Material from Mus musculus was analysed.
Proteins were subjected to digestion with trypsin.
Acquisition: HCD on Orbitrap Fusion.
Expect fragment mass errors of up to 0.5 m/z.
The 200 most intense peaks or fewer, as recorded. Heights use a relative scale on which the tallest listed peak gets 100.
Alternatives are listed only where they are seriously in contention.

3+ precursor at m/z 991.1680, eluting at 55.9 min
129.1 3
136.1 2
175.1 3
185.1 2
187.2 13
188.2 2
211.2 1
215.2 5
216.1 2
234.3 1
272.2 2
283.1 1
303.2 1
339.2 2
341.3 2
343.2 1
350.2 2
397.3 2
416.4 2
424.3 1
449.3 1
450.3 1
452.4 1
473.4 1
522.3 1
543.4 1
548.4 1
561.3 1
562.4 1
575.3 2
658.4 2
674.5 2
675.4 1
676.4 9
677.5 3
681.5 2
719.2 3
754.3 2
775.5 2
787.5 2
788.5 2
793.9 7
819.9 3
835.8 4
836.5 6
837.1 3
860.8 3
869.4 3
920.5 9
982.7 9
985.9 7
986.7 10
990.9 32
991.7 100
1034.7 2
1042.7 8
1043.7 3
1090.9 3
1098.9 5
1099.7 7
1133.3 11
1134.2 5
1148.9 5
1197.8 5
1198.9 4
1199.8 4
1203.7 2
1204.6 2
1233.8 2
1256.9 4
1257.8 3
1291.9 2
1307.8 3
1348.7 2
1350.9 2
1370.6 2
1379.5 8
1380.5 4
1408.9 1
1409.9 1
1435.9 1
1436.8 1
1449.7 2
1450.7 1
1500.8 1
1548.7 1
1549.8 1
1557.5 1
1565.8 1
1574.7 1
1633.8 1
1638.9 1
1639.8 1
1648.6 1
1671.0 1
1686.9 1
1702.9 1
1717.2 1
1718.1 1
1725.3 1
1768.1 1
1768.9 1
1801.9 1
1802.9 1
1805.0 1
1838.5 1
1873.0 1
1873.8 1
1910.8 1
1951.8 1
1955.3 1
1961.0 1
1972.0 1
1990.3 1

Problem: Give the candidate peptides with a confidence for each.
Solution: TLGSTDTVLIGNNHVTGSGSNGNVPYLQR (almost certain)

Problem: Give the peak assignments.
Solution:
Imm-Y: 136.1
y1: 175.1
a2: 187.2
b2: 215.2
b3: 272.2
y2: 303.2
b4-H2O: 341.3
y3: 416.4
y4-H2O: 561.3
y4-NH3: 562.4
b6: 575.3
y5: 676.4
y5 13C: 677.5
y19^2: 985.9
y20^2: 1042.7
y11: 1204.6
y24^2: 1256.9
y12: 1291.9
y13: 1348.7
y26^2: 1350.9
y27^2: 1379.5
y28^2: 1435.9
y14: 1449.7
y14 13C: 1450.7
y15: 1548.7
y15 13C: 1549.8